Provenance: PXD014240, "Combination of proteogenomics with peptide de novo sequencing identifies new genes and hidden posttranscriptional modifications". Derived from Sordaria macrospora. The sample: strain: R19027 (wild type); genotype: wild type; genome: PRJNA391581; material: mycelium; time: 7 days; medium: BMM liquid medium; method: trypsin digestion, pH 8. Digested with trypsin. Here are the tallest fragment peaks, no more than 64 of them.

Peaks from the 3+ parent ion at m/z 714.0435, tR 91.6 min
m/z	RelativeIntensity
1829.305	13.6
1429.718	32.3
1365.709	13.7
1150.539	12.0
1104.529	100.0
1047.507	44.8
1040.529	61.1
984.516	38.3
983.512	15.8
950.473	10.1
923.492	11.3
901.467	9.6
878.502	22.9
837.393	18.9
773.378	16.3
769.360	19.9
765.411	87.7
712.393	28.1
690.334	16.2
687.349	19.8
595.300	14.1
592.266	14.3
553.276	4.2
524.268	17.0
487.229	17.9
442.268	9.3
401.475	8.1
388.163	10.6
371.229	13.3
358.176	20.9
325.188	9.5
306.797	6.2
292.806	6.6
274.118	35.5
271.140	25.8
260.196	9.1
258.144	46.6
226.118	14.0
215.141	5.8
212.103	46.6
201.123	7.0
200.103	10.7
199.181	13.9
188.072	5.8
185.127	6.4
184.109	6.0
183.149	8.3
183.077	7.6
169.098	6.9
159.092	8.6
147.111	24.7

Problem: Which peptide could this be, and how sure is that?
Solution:
1. SGILAQAAPNIGPLM[+15.9949]WDELK	near certain

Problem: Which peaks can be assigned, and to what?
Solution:
147.11 → y(1)
159.09 → imm. W
258.14 → b(3)
260.20 → y(2)
271.14 → int AQA
325.19 → int PNI
358.18 → int PLM[+15.9949]
371.23 → b(4)
442.27 → b(5)
524.27 → y(8)++
690.33 → y(5)
712.39 → b(8)
773.38 → y(6)-CH4SO
837.39 → y(6)
923.49 → b(10)
950.47 → y(7)
983.51 → y(8)-CH4SO
1047.51 → y(8)
1104.53 → y(9)

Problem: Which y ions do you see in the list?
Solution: y1, y2, y5, y6, y7, y8 and y9.

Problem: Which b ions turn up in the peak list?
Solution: b3, b4, b5, b8 and b10.